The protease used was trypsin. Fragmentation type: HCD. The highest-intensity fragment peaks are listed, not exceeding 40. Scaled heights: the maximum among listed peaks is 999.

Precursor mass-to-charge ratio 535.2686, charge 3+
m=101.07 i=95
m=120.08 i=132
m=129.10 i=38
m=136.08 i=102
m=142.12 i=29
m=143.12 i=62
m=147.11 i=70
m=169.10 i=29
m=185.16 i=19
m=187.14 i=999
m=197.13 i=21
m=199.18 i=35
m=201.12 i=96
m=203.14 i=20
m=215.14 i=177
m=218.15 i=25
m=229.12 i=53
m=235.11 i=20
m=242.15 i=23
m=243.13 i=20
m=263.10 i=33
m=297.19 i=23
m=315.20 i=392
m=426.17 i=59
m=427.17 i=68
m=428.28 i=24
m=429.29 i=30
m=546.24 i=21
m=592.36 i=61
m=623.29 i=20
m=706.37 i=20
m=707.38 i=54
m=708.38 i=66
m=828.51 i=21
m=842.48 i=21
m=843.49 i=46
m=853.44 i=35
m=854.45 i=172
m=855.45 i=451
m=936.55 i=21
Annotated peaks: 101.07 -> immonium Q | 120.08 -> immonium F | 201.12 -> a2 | 229.12 -> b2 | 546.24 -> y4 | 623.29 -> y10-NH3²⁺
Plausible peptides:
1) DLLQFAEQIHSM[Oxidation]R (low)
Precursor neutral mass: 1602.784 Da